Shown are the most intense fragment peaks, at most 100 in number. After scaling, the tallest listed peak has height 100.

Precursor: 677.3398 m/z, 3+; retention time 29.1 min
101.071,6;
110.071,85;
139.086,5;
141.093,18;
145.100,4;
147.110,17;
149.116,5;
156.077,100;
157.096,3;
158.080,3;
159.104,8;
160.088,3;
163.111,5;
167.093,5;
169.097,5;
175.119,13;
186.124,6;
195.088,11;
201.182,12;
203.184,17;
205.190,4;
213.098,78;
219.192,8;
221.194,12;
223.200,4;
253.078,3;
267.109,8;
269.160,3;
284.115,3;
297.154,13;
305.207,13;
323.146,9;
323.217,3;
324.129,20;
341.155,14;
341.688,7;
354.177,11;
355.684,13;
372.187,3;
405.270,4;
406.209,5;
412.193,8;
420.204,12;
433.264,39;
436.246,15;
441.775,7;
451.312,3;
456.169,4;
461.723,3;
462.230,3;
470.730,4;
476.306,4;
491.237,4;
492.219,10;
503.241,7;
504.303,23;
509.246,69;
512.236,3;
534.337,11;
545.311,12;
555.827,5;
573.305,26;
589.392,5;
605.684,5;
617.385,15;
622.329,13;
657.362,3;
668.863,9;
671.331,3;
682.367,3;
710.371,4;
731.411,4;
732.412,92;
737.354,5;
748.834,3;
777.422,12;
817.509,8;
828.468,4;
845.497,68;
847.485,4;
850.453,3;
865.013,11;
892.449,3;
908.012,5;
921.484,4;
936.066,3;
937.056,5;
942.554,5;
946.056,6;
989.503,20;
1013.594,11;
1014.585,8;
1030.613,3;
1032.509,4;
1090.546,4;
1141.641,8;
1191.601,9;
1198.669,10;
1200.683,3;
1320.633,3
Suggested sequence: [iTRAQ8plex]-MHHETTPDQDVFIR
Probability correct: 99%
Modifications: an iTRAQ 8-plex tag on the N-terminus
Calculated monoisotopic mass: 2028.9994 Da
Precursor mass error: -0.9 ppm
Share of listed intensity explained: 22%
Cleavages seen: 10 of 13
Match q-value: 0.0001
Protein match: alpha-amylase (A0A076LAU6)
Location: 529-542
Neutral mass: 2028.998 Da
Specificity: one end was not made by the enzyme
Identified fragments:
y1: 175.119
y4: 534.337
y6: 777.422
y7: 892.449
y8: 989.503
y9: 1090.546
y10: 1191.601
y11: 1320.633
b1: 436.246
b2: 573.305
b3: 710.371
b3^2+: 355.684
b4^2+: 420.204
b5^2+: 470.730
b10^2+: 748.834
b5-H2O^2+: 461.723
a2: 545.311
a3: 682.367
parent-H2O^3+: 671.331
internal PDQD: 456.169
imm Q: 101.071
imm H: 110.071
b5-H2O^2+ isotope: 462.230

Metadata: organism=Penaeus vannamei. Experimental condition: material: hepatopancreas; treatment: white spot syndrome virus infection; time: 12 h post infection. For digestion, trypsin was used. The peptides were measured on Q Exactive HF.